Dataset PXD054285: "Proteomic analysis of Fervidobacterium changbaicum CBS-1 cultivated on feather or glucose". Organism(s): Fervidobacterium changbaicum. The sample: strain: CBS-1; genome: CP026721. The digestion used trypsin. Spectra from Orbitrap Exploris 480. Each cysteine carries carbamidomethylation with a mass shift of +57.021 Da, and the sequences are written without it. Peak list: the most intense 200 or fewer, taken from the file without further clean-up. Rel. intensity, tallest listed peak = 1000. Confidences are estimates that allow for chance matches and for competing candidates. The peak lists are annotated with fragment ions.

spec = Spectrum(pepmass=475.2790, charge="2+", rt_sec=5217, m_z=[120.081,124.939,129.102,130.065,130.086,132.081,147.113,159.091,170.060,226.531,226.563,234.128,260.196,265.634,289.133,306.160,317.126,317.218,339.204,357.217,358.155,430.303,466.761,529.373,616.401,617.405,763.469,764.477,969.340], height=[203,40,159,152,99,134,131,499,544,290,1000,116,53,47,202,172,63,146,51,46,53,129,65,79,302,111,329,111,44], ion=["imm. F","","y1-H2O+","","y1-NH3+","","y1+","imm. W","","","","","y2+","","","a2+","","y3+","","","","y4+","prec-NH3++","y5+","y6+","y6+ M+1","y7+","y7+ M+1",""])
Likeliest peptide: WFSVLGLK
Confidence in the match: almost certain
Modified residues: none; Molecular formula: C48H72N10O10; Theoretical neutral mass: 948.5433 Da; Precursor mass error: +0.2 ppm; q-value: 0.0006; Protein: 2-C-methyl-D-erythritol 2,4-cyclodiphosphate synthase (ispF, A0AAE5XCH9); Location: 82-89; Taxon: Fervidobacterium changbaicum; Precursor neutral mass: 948.543 Da; Order not shown by the fragments: none